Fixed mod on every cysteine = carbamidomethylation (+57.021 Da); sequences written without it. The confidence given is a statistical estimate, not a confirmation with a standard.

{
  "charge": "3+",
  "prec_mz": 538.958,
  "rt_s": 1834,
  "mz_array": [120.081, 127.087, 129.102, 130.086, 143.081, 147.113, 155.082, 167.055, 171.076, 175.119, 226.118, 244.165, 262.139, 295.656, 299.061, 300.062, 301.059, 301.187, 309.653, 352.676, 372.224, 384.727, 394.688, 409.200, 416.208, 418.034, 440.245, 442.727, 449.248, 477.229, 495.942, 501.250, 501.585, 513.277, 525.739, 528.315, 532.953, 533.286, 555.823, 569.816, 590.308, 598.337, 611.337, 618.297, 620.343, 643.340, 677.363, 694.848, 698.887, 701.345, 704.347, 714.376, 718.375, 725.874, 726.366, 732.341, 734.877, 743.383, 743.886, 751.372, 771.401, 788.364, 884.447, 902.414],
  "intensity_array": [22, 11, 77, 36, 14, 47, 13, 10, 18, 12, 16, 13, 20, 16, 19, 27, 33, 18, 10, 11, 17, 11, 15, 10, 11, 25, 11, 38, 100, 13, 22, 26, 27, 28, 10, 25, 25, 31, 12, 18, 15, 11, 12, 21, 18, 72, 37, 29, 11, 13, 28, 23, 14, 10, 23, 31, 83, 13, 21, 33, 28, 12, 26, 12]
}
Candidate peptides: {"ELRRQVDQLTNDK": "99%"}
Formula: C66H115N23O24
Share of listed intensity explained: 43%
Backbone bonds with an ion: 7 of 12
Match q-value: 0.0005
Source protein: Vimentin (VIM, P08670)
Protein positions: 156-168
Species: Homo sapiens
What each peak is: 129.102 y1-H2O, 130.086 y1-NH3, 147.113 y1, 262.139 y2, 440.245 b7-H2O 2+, 449.248 b7 2+, 477.229 y4, 495.942 y12 3+, 513.277 b8 2+, 532.953 prec-H2O 3+, 533.286 prec-NH3 3+, 569.816 b9 2+, 590.308 y5, 611.337 b10-H2O 2+, 620.343 b10 2+, 677.363 b11 2+, 701.345 y6-NH3, 718.375 y6, 725.874 b12-H2O 2+, 726.366 b12-NH3 2+, 734.877 b12 2+

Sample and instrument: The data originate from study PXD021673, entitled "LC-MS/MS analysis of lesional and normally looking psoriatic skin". The sample is from Homo sapiens. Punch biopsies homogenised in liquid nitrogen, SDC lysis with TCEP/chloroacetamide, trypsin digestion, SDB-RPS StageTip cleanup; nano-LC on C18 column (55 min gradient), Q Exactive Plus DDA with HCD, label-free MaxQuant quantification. Cleavage enzyme: trypsin. Fragmentation was done with HCD.